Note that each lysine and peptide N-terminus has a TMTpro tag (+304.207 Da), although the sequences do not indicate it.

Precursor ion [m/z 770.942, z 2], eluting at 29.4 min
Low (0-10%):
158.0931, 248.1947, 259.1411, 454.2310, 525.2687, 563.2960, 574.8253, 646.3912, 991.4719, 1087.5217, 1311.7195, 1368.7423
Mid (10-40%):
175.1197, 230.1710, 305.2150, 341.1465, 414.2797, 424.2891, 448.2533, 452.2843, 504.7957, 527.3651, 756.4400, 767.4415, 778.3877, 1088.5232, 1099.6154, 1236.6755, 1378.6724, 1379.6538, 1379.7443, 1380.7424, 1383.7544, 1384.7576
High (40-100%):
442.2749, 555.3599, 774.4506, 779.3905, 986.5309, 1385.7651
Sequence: HLPDQLASVTR (prob. 90%)
Formula: C61[13C]7H114N18[15N]2O20
Theoretical neutral mass: 1539.8694 Da
Matched intensity: 58%
Bond coverage: 6 of 10
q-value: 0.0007
Observed mass: 1539.869 Da
Fragment ions: 175.1197 [y1], 646.3912 [y6], 774.4506 [y7], 986.5309 [y9], 1099.6154 [y10], 442.2749 [b1], 555.3599 [b2], 767.4415 [b4], 448.2533 [b5^2], 504.7957 [b6^2], 158.0931 [y1-NH3], 259.1411 [y2-NH3], 756.4400 [y7-H2O], 574.8253 [b8-H2O^2], 414.2797 [a1], 527.3651 [a2], 341.1465 [int PDQ], 454.2310 [int LPDQ], 525.2687 [int PDQLA], 305.2150 [whole tag]

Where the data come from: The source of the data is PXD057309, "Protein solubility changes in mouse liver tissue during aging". Derived from Mus musculus. Experimental condition: run type: fraction series; material: liver; fraction: 40. The peptides come from proteins digested with trypsin. The instrument in this experiment was Orbitrap Exploris 480; ions were fragmented by HCD.